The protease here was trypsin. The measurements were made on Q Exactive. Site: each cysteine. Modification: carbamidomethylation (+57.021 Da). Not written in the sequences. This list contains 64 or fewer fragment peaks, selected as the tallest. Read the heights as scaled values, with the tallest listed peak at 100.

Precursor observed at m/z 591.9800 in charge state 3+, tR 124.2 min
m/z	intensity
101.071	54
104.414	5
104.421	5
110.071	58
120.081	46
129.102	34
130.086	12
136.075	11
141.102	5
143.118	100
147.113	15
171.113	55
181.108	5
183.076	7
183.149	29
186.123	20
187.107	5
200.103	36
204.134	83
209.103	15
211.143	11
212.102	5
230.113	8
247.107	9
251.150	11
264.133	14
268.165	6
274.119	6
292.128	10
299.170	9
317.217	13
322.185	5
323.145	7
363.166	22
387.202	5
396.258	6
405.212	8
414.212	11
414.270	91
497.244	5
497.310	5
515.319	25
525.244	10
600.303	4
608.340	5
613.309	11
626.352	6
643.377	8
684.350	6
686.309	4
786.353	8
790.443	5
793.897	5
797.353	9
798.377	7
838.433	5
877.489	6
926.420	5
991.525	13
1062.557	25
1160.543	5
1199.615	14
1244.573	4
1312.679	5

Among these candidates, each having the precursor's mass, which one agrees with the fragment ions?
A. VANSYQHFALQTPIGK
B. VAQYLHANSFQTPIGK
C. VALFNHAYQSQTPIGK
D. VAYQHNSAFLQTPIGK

Result: B, VAQYLHANSFQTPIGK. The number of matched b and y ions is 7 for A, 12 for B, 7 for C and 8 for D.

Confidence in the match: 99%
Ion assignments: 147.113 y1, 204.134 y2, 317.217 y3, 414.270 y4, 515.319 y5, 643.377 y6, 790.443 y7, 991.525 y9, 1062.557 y10, 1199.615 y11, 171.113 b2, 299.170 b3, 129.102 y1-H2O, 130.086 y1-NH3, 186.123 y2-H2O, 187.107 y2-NH3, 396.258 y4-H2O, 497.310 y5-H2O, 626.352 y6-NH3, 793.897 y14-NH3++, 143.118 a2, 181.108 internal HA-CO, 183.149 internal PI-CO, 200.103 internal AQ, 209.103 internal HA, 211.143 internal PI, 212.102 internal QT-H2O, 230.113 internal QT, 251.150 internal LH, 264.133 internal QY-CO, 268.165 internal PIG, 292.128 internal QY, 322.185 internal LHA, 323.145 internal HAN, 363.166 internal AQY, 405.212 internal QYL, 414.212 internal YLH, 101.071 immonium Q, 110.071 immonium H, 120.081 immonium F, 136.075 immonium Y